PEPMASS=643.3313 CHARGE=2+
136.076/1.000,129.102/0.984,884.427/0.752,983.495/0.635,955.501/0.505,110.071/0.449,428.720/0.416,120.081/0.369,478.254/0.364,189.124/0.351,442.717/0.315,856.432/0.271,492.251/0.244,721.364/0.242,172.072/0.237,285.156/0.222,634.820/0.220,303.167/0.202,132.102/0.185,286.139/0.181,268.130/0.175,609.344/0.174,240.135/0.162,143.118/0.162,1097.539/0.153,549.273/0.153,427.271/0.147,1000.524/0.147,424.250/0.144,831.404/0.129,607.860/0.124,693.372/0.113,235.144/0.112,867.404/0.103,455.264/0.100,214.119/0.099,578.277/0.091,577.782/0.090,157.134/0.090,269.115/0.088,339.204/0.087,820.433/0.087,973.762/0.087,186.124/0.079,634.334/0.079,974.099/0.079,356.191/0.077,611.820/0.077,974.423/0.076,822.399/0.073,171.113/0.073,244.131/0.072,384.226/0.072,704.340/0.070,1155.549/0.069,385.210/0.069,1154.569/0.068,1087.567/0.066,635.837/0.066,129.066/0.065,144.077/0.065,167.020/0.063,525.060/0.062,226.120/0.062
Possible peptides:
1. KDRSSFYVNGL | firm, 99%
Elemental formula: C57H88N16O18 | Calculated mass: 1284.6463 Da | Error: +1.4 ppm | Share of listed intensity explained: 58% | Cleavages seen: 6 of 10 | From protein: Profilin-1 (PFN1, P07737) | Protein's organism: Homo sapiens | Observed mass: 1284.648 Da
Fragment annotation:
136.076/1.000 [imm. Y],129.102/0.984 [none],884.427/0.752 [b7],983.495/0.635 [b8],955.501/0.505 [a8],110.071/0.449 [none],428.720/0.416 [none],120.081/0.369 [imm. F],478.254/0.364 [none],189.124/0.351 [y2],442.717/0.315 [b7(2+)],856.432/0.271 [a7],492.251/0.244 [b8(2+)],721.364/0.242 [b6],172.072/0.237 [internal NG],285.156/0.222 [y3-18],634.820/0.220 [precursor-17(2+)],303.167/0.202 [y3],132.102/0.185 [y1],286.139/0.181 [y3-17],268.130/0.175 [none],609.344/0.174 [none],240.135/0.162 [none],143.118/0.162 [none],1097.539/0.153 [b9],549.273/0.153 [b9(2+)],427.271/0.147 [none],1000.524/0.147 [none],424.250/0.144 [none],831.404/0.129 [none],607.860/0.124 [none],693.372/0.113 [a6],235.144/0.112 [none],867.404/0.103 [b7-17],455.264/0.100 [none],214.119/0.099 [internal VN],578.277/0.091 [none],577.782/0.090 [b10(2+)],157.134/0.090 [none],269.115/0.088 [none],339.204/0.087 [none],820.433/0.087 [none],973.762/0.087 [none],186.124/0.079 [internal VN-28],634.334/0.079 [none],974.099/0.079 [none],356.191/0.077 [none],611.820/0.077 [none],974.423/0.076 [none],822.399/0.073 [none],171.113/0.073 [y2-18],244.131/0.072 [b2],384.226/0.072 [y4-18],704.340/0.070 [b6-17],1155.549/0.069 [none],385.210/0.069 [y4-17],1154.569/0.068 [b10],1087.567/0.066 [none],635.837/0.066 [none],129.066/0.065 [none],144.077/0.065 [internal NG-28],167.020/0.063 [none],525.060/0.062 [none],226.120/0.062 [b2-18]

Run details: Species listed for the study: Escherichia coli and Homo sapiens. The sample: strain: A549; material: cells. The workflow contained no protease digestion step. The spectra come from Orbitrap Exploris 480, and fragmentation was by HCD.